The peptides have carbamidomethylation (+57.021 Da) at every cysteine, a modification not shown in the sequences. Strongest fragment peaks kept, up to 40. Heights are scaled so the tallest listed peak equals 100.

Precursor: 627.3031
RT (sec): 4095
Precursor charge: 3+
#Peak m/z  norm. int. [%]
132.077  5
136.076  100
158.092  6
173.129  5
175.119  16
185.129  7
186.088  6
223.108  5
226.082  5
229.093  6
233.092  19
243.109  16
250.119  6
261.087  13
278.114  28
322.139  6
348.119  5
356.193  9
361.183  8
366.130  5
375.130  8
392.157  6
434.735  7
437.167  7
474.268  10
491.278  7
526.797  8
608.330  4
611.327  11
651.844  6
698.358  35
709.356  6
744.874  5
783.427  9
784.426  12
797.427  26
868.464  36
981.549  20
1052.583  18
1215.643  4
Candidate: YNNADSYALAVSHLADR, almost certain
Modified residues: none; Molecular formula: C81H122N24O28; Calculated monoisotopic mass: 1878.8860 Da; Cleavages seen: 14 of 16; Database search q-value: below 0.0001; Protein's organism: Paracoccus denitrificans; Observed mass: 1878.887 Da
Annotated peaks:
ion	m/z
immonium Y	136.076
y8	868.464
y6	698.358
b2	278.114
y7	797.427
y9	981.549
y10	1052.583
y1	175.119
b2-NH3	261.087
y5	611.327
y4	474.268
y10++	526.797
y3	361.183
b3-NH3	375.130
y9++	491.278
int(ADSY)	437.167
y8++	434.735
int(AL)	185.129
b3	392.157
y13++	709.356
int(SYA)	322.139
int(NN)	229.093
int(NA)	186.088
a2	250.119
y1-NH3	158.092
y12++	651.844
int(DSY-H2O)	348.119
int(DSY)	366.130
y14++	744.874
y11++	608.330
y11	1215.643

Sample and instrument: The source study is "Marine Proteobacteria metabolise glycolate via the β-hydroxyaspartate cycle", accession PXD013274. Organism(s): Paracoccus denitrificans PD1222. Experimental condition: strain: PD1222; material: cells; time: mid-exponential phase; extract: SDS lysate, tryptic peptides (SP3). The protease used was trypsin. Run on Q Exactive.